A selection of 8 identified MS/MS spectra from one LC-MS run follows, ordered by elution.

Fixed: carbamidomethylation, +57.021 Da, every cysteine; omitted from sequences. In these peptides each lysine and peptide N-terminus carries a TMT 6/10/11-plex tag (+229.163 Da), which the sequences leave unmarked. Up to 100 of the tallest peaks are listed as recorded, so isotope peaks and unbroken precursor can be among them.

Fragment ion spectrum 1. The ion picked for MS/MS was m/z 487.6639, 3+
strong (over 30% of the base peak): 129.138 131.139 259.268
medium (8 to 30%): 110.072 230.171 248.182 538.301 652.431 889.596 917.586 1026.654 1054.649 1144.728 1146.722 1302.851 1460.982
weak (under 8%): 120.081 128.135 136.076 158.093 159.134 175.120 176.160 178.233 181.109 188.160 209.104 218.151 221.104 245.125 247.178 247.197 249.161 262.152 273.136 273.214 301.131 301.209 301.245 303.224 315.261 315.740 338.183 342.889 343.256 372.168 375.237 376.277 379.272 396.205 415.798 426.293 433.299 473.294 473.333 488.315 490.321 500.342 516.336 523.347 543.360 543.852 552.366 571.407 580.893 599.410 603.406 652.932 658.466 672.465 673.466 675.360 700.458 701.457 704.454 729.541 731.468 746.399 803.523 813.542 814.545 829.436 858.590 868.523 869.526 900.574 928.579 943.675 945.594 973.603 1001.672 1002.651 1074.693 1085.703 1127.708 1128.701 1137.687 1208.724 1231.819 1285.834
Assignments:
y1: 376.277
y2: 490.321
y3: 603.406
y4: 704.454
y5: 803.523
y6++: 580.893
b1: 301.209
b2: 658.466
b3++: 379.272
b4: 858.590
b6++: 543.360
y2-NH3: 473.294
a1: 273.214
a3: 729.541
prec: 1460.982
tag ion: 230.171
reporter ion: 128.135
reporter ion: 129.138
reporter ion: 131.139
Matches: {"AKVTLNK": 0.90}
Formula: C58[13C]12H124N13[15N]3O16; Bonds covered: 6 of 6; Source protein: D-alanyl-D-alanine carboxypeptidase DacA (dacA, P08750); Location: 360-366; Order not fixed by the main ion series: none

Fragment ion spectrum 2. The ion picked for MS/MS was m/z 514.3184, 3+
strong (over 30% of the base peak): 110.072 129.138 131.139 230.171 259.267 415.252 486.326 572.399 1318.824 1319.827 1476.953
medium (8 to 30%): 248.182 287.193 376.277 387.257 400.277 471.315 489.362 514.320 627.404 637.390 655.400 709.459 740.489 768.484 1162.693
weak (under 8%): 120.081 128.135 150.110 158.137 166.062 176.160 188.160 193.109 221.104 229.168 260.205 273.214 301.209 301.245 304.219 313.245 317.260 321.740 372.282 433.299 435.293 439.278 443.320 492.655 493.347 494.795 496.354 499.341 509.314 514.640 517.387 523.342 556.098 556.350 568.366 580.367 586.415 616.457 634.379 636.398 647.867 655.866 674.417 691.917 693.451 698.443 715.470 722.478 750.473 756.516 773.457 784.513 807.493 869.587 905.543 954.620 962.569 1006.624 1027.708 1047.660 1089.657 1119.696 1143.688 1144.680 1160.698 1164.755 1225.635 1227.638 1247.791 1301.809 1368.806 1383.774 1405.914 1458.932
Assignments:
y1: 376.277
y2: 489.362
y3: 636.398
y4: 773.457
b1: 301.209
b2: 400.277
b3: 471.315
b4: 568.366
b5: 655.400
b6: 768.484
b7: 905.543
y3-CH4SO: 572.399
y4-CH4SO: 709.459
y7-CH4SO: 1006.624
b5-H2O: 637.390
b6-H2O: 750.473
a1: 273.214
a2: 372.282
a3: 443.320
a5: 627.404
a6: 740.489
prec+++: 514.320
Imm-H: 110.072
tag ion: 230.171
reporter ion: 128.135
reporter ion: 129.138
reporter ion: 131.139
Matches: {"AVAPSIHM(ox)IK": 0.90}
Formula: C64[13C]8H123N15[15N]2O17S; Bonds covered: 9 of 9; Source protein: Stage IV sporulation protein A (spoIVA, P35149); Location: 395-404; Order not fixed by the main ion series: none

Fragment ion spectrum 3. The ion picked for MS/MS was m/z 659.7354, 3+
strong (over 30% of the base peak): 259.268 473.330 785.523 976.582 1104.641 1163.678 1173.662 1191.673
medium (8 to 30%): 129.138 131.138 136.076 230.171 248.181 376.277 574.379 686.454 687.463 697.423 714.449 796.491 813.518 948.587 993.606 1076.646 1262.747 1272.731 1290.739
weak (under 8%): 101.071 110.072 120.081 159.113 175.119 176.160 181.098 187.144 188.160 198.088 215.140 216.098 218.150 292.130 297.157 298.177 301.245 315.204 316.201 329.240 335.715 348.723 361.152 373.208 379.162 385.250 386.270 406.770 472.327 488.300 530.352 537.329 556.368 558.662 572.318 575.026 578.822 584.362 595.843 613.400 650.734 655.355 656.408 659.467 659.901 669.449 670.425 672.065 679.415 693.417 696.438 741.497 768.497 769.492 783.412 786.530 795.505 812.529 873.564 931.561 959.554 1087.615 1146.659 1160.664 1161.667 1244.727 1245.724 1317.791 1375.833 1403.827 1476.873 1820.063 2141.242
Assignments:
y1: 376.277
y2: 473.330
y3: 574.379
y4: 687.463
y6: 873.564
b1: 386.270
b3: 613.400
b4: 714.449
b5: 813.518
b6: 976.582
b7: 1104.641
b8: 1191.673
b9: 1290.739
b10: 1403.827
y3-H2O: 556.368
y4-H2O: 669.449
b4-H2O: 696.438
b4-NH3: 697.423
b4-H2O++: 348.723
b5-H2O: 795.505
b5-NH3: 796.491
b6-NH3: 959.554
b7-NH3: 1087.615
b8-H2O: 1173.662
b9-H2O: 1272.731
b10-H2O++: 693.417
a4: 686.454
a5: 785.523
a6: 948.587
a7: 1076.646
a8: 1163.678
a9: 1262.747
a10: 1375.833
int. LT-CO: 187.144
int. NT-H2O: 198.088
int. LT: 215.140
int. NT: 216.098
int. YQ: 292.130
int. YQS-H2O: 361.152
int. YQS: 379.162
Imm-Q: 101.071
Imm-Y: 136.076
tag ion: 230.171
reporter ion: 129.138
reporter ion: 131.138
a5 M+1: 786.530
Matches: {"RLNTVYQSVLTPK": 0.99}
Formula: C84[13C]8H155N21[15N]2O24; Bonds covered: 11 of 12; Source protein: Putative glycosyltransferase YtcC (ytcC, O34413); Location: 368-380; Order not fixed by the main ion series: L2-N3

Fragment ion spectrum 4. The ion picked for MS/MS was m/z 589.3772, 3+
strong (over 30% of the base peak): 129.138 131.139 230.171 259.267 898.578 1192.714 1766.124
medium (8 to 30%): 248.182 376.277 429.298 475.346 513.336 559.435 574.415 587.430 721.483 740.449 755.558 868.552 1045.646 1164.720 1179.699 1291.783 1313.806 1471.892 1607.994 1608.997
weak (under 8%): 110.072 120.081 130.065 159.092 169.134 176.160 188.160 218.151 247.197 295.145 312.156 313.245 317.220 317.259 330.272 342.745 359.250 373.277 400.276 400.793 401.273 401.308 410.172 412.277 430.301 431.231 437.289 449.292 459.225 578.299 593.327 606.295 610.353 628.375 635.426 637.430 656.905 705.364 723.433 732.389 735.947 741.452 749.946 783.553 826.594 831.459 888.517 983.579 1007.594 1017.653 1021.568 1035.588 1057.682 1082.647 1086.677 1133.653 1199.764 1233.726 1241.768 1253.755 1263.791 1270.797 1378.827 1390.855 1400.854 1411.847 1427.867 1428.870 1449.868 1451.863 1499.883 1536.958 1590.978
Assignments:
y1: 376.277
y2: 475.346
y3: 574.415
y4: 721.483
y5: 868.552
y6: 983.579
y7: 1082.647
y8: 1179.699
b1: 587.430
b2++: 342.745
b3: 783.553
b4: 898.578
b5: 1045.646
b6: 1192.714
b7: 1291.783
b8: 1390.855
y1-NH3: 359.250
a1: 559.435
a3: 755.558
a5: 1017.653
a6: 1164.720
a7: 1263.791
prec: 1766.124
int. FF: 295.145
int. PVD: 312.156
int. DFF: 410.172
int. PVDF: 459.225
int. PVDFF: 606.295
int. PVDFFV: 705.364
Imm-F: 120.081
tag ion: 230.171
reporter ion: 129.138
reporter ion: 131.139
Matches: {"KPVDFFVVK": 0.99}
Formula: C78[13C]12H143N14[15N]3O18; Bonds covered: 8 of 8; Source protein: Phenylalanine--tRNA ligase beta subunit (pheT, P17922); Location: 618-626; Order not fixed by the main ion series: none

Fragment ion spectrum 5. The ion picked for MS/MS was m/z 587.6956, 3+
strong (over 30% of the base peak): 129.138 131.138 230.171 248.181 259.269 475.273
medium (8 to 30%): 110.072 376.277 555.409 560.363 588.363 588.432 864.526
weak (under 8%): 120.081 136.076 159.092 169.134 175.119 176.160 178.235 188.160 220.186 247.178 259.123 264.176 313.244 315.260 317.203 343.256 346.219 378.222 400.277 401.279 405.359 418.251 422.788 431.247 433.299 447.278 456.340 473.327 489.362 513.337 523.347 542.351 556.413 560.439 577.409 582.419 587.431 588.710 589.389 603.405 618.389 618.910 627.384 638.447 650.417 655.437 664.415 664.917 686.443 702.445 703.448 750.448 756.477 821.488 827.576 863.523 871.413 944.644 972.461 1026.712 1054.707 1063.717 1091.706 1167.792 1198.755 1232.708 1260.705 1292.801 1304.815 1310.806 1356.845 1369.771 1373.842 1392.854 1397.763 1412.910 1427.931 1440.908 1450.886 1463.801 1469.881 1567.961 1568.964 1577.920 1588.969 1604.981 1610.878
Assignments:
y1: 376.277
y2: 489.362
y3: 603.405
y5: 863.523
b1: 343.256
b2: 456.340
b3: 555.409
b4: 702.445
b4-CH4SO: 638.447
a1: 315.260
Imm-Y: 136.076
tag ion: 230.171
reporter ion: 129.138
reporter ion: 131.138
b3 M+1: 556.413
b4 M+1: 703.448
Matches: {"IIVM(ox)PVPYNLK": 0.90}
Formula: C78[13C]8H143N15[15N]2O19S; Bonds covered: 8 of 10; Source protein: ATP-dependent protease PrkA (prkA, P39134); Location: 315-325; Order not fixed by the main ion series: P5-V6, P7-Y8

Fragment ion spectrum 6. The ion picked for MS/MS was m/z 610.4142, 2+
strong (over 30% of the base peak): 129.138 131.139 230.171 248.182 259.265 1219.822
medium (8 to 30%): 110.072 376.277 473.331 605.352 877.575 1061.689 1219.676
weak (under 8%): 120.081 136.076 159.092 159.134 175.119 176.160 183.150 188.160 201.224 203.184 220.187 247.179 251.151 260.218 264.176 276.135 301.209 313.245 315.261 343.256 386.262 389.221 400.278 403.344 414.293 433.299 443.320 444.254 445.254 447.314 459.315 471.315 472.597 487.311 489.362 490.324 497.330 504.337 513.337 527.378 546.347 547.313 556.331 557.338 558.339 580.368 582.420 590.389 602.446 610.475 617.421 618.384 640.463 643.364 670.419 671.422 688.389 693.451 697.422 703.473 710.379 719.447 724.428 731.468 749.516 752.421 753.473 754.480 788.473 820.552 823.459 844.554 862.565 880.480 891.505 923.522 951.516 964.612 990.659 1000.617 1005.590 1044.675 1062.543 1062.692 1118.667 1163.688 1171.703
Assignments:
y1: 376.277
y2: 489.362
y3: 602.446
y4: 749.516
y5: 820.552
y6: 877.575
b1: 343.256
b2: 400.278
b3: 471.315
b4: 618.384
b5: 731.468
b6: 844.554
a1: 315.261
a3: 443.320
a4: 590.389
a5: 703.473
prec: 1219.822
Imm-F: 120.081
tag ion: 230.171
reporter ion: 129.138
reporter ion: 131.139
Matches: {"IGAFLLK": 0.99}
Formula: C54[13C]8H104N10[15N]2O12; Bonds covered: 6 of 6; Source protein: Putative malate transporter YflS (yflS, O34726); Location: 179-185; Order not fixed by the main ion series: none

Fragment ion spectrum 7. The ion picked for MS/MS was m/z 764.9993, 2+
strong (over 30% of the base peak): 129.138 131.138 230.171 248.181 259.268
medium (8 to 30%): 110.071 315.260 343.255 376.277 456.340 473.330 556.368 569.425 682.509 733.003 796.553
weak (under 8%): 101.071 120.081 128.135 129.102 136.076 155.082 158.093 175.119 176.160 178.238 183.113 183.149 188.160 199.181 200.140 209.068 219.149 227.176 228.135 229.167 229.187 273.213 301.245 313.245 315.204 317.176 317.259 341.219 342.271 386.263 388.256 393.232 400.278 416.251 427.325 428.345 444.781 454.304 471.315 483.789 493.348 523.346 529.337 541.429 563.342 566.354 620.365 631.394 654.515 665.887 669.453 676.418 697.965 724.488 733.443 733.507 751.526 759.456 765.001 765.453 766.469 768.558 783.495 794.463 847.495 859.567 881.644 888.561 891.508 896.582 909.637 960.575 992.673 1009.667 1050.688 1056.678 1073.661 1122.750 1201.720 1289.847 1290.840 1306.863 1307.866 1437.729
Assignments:
y1: 376.277
y2: 473.330
y3: 620.365
y5: 847.495
y6: 960.575
y7: 1073.661
b1: 343.255
b2: 456.340
b3: 569.425
b4: 682.509
b5: 796.553
b6: 909.637
b7: 1056.678
y3-CH4SO: 556.368
y4-CH4SO: 669.453
y5-CH4SO: 783.495
y6-CH4SO: 896.582
y7-CH4SO: 1009.667
y8-CH4SO: 1122.750
b7-CH4SO: 992.673
a1: 315.260
a2: 428.345
a3: 541.429
a4: 654.515
a5: 768.558
a6: 881.644
prec-CH4SO++: 733.003
prec++: 765.001
int. ILN: 341.219
int. IILN: 454.304
tag ion: 230.171
reporter ion: 128.135
reporter ion: 129.138
reporter ion: 131.138
prec-CH4SO++ M+1: 733.507
Matches: {"IIILNLM(ox)PK": 0.99}
Formula: C66[13C]8H131N13[15N]2O16S; Bonds covered: 8 of 8; Source protein: Homoserine O-acetyltransferase (metAA, P54167); Location: 38-46; Order not fixed by the main ion series: none

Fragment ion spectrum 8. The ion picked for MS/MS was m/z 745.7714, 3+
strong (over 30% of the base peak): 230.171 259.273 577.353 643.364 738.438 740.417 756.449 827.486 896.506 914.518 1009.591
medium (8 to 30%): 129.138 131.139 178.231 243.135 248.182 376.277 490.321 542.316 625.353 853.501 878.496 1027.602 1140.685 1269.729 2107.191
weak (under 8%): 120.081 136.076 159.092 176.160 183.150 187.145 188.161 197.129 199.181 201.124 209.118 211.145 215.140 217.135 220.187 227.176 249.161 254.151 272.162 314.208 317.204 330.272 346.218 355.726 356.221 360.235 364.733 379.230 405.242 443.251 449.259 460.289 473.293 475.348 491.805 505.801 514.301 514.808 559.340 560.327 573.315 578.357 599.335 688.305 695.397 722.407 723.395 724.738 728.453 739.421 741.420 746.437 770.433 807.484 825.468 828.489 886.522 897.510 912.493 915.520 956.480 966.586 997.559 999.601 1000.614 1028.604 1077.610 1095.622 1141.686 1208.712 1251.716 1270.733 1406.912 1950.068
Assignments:
y1: 376.277
y2: 490.321
y3: 577.353
y4: 740.417
y5: 853.501
y6: 966.586
y7: 1095.622
y8: 1208.712
b1: 317.204
b3: 542.316
b4: 643.364
b5: 756.449
b6: 827.486
b7: 914.518
b8: 1027.602
b9: 1140.685
b10: 1269.729
y2-NH3: 473.293
y3-H2O: 559.340
y3-NH3: 560.327
y4-H2O: 722.407
y4-NH3: 723.395
y7-H2O: 1077.610
b4-H2O: 625.353
b5-H2O: 738.438
b5-NH3: 739.421
b7-H2O: 896.506
b8-H2O: 1009.591
b10-H2O: 1251.716
a5: 728.453
a7: 886.522
a8: 999.601
int. TL-CO: 187.145
int. TL-H2O: 197.129
int. LL-CO: 199.181
int. SL: 201.124
int. TL: 215.140
int. LL: 227.176
int. LE: 243.135
int. LAS-H2O: 254.151
int. LAS: 272.162
int. SLL: 314.208
int. LLE: 356.221
int. SLLE: 443.251
Imm-Y: 136.076
tag ion: 230.171
reporter ion: 129.138
reporter ion: 131.139
y3 M+1: 578.357
y4 M+1: 741.420
b6 M+1: 828.489
b7-H2O M+1: 897.510
b7 M+1: 915.520
b8 M+1: 1028.604
b9 M+1: 1141.686
b10 M+1: 1270.733
Matches: {"SPQTLASLLELLYSNK": 0.99}
Formula: C96[13C]8H173N21[15N]2O30; Bonds covered: 14 of 15; Source protein: Probable enoyl-CoA hydratase (fadB, P94549); Location: 201-216; Order not fixed by the main ion series: P2-Q3

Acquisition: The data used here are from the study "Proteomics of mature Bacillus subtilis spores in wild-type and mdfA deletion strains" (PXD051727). This sample is of Bacillus subtilis PY79 origin. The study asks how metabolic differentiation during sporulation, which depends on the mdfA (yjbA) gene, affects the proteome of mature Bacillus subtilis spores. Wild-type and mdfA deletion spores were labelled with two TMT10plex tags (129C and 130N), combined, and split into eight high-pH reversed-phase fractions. Recorded for this sample: strain: PY79; material: mature spores; extract: high pH reversed-phase peptide fraction; fraction: 8. The protease here was trypsin. Tandem mass spectra were obtained on Orbitrap Fusion.